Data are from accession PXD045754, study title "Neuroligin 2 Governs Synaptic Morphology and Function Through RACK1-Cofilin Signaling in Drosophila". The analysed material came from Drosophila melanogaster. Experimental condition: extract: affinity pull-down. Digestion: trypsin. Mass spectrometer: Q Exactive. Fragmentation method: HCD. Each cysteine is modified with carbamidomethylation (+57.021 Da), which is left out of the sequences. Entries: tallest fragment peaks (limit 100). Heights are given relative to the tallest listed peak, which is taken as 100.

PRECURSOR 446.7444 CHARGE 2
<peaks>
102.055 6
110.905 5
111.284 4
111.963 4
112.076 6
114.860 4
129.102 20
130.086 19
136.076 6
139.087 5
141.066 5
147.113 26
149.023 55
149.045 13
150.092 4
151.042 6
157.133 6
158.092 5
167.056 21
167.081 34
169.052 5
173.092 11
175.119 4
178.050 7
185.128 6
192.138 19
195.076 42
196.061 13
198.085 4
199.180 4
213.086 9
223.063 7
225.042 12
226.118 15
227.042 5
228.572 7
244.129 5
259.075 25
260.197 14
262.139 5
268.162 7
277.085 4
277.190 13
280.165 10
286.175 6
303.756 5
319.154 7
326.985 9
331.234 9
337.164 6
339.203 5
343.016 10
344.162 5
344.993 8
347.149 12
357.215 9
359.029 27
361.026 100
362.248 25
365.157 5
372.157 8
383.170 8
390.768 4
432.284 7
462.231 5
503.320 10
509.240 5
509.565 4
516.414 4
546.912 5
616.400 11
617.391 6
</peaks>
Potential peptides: {"EM[Oxidation]LATALK": 0.99}
Modifications: oxidation on M2
Monoisotopic mass: 891.4736 Da
Mass error: +0.8 ppm
Matched intensity: 20%
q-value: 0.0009
Measured neutral mass: 891.474 Da
Order taken from the database: E1-M2
Labelled peaks:
mz,ion
102.055,a1+
129.102,y1-H2O+
130.086,y1-NH3+
147.113,y1+
213.086,b2-CH4SO+
259.075,b2-H2O+
260.197,y2+
277.085,b2+
331.234,y3+
372.157,b3-H2O+
432.284,y4+
503.320,y5+
616.400,y6+